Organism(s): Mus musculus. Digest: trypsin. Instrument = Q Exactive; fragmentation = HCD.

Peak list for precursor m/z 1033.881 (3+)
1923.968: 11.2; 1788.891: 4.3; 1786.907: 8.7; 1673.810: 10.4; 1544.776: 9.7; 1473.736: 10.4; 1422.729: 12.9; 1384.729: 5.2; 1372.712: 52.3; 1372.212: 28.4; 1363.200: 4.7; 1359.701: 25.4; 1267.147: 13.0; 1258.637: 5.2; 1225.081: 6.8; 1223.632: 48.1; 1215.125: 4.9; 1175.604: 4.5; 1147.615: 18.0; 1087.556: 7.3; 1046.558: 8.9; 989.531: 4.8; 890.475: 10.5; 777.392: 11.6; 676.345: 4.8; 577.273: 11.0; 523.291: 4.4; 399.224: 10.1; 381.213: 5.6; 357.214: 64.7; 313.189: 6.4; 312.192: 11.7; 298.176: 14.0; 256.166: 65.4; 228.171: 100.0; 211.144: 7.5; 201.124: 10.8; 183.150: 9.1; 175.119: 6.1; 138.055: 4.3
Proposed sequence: (cam)-VVTPLSPPTNLHLEANPDTGVLTVSWER - 75% / something else - 25%
Precursor neutral mass: 3098.621 Da
Annotated peaks:
1923.968: 11.2 y17; 1788.891: 4.3 none; 1786.907: 8.7 y16; 1673.810: 10.4 y15; 1544.776: 9.7 y14; 1473.736: 10.4 y13; 1422.729: 12.9 y26^2; 1384.729: 5.2 none; 1372.712: 52.3 y25^2 iso1; 1372.212: 28.4 y25^2; 1363.200: 4.7 y25-H2O^2; 1359.701: 25.4 y12; 1267.147: 13.0 y23^2; 1258.637: 5.2 y23-NH3^2; 1225.081: 6.8 none; 1223.632: 48.1 y22^2; 1215.125: 4.9 y22-NH3^2; 1175.604: 4.5 none; 1147.615: 18.0 y10; 1087.556: 7.3 none; 1046.558: 8.9 y9; 989.531: 4.8 y8; 890.475: 10.5 y7; 777.392: 11.6 y6; 676.345: 4.8 y5; 577.273: 11.0 y4; 523.291: 4.4 int. PPTNL; 399.224: 10.1 int. TPLS; 381.213: 5.6 none; 357.214: 64.7 b3; 313.189: 6.4 none; 312.192: 11.7 int. TPL; 298.176: 14.0 int. VTP; 256.166: 65.4 b2; 228.171: 100.0 a2; 211.144: 7.5 int. PL; 201.124: 10.8 int. VT; 183.150: 9.1 int. PL-CO; 175.119: 6.1 y1; 138.055: 4.3 none